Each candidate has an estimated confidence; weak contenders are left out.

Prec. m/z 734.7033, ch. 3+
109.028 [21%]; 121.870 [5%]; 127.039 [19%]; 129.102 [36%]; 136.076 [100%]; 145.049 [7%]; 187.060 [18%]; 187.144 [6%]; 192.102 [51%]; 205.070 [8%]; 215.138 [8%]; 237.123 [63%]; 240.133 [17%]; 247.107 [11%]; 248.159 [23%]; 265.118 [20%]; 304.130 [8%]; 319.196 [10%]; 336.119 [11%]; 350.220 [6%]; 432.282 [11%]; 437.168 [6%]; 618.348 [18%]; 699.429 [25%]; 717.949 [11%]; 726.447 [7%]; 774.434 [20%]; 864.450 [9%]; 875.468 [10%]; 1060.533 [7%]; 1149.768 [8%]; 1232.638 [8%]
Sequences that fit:
1) YTGYDIEKTAANTGVADLATK, probable, 90%
Mods: none
Molecular formula: C96H152N24O35
Calculated mass: 2201.0852 Da
Precursor error: +1.3 ppm
Bond coverage: 8 of 20
Source protein: Uncharacterized protein (AFUB_097500, B0YE15)
Position in protein: 198-218
Neutral mass: 2201.088 Da
Residues whose order the peaks leave open: Y1-T2, G3-K8, T9-N12, G14-V15, A16-D17, T20-K21
Interpreted peaks: y1-H2O 129.10, Imm-Y 136.08, a2 237.12, b2-H2O 247.11, y2 248.16, b2 265.12, b3-H2O 304.13, y3 319.20, int. GYD 336.12, y4 432.28, int. TGYD 437.17, y6 618.35, y8 774.43, y9 875.47, y13 1232.64

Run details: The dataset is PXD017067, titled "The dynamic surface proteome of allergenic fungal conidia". Cleavage enzyme: trypsin. The mass spectrometer used for acquisition was Q Exactive.